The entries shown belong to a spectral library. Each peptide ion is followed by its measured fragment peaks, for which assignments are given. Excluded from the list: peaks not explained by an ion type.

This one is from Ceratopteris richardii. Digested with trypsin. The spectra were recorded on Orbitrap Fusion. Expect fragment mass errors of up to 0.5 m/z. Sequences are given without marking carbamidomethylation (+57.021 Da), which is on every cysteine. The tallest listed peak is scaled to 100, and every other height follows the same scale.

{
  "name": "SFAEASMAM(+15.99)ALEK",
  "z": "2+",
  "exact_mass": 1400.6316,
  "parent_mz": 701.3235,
  "ions": [[460.31,15.5,"y4"],[506.28,17.4,"b5"],[584.46,18.3,"y11^2"],[607.19,17.2,"y5"],[678.38,38.8,"y6"],[679.48,16.4,"y6 isotope"],[692.04,100.0,"precursor-H2O^2"],[724.18,14.8,"b7"],[809.40,27.9,"y7"],[896.43,56.1,"y8"],[897.52,21.4,"y8 isotope"],[967.41,28.5,"y9"],[1096.44,19.0,"y10"],[1126.50,14.5,"b11"]]
}
Estimated confidence: 99%